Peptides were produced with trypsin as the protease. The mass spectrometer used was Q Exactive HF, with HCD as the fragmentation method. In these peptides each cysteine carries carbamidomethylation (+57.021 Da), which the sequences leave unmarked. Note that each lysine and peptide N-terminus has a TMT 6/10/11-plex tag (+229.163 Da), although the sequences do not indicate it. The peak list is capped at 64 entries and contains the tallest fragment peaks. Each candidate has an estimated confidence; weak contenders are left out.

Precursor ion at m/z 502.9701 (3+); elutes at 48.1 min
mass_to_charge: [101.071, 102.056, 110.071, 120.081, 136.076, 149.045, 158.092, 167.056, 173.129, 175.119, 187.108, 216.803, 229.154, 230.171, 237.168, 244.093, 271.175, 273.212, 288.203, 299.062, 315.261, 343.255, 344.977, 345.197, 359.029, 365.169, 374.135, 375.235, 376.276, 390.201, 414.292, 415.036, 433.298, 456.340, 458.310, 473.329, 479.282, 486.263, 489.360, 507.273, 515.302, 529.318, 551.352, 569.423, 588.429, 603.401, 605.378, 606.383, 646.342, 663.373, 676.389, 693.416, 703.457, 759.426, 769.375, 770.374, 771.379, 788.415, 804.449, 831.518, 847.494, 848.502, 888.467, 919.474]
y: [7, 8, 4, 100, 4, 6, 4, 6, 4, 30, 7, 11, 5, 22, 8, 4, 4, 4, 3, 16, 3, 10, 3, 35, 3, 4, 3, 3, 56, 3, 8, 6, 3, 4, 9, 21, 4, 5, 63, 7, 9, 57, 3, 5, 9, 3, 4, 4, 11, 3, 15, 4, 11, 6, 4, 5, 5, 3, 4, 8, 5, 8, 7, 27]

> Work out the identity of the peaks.
101.071 [imm(Q)], 120.081 [imm(F)], 230.171 [tag ion], 244.093 [int(QD)], 315.261 [a1], 343.255 [b1], 376.276 [y1], 414.292 [b2], 489.360 [y2], 529.318 [b3], 588.429 [y3], 676.389 [b4], 703.457 [y4], 804.449 [b5], 831.518 [y5], 919.474 [b6]

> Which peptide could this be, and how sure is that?
IADFQDVLK, near certain

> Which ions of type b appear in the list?
b1, b2, b3, b4, b5 and b6.

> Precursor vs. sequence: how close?
Computed m/z 502.9693, giving +1.7 ppm error.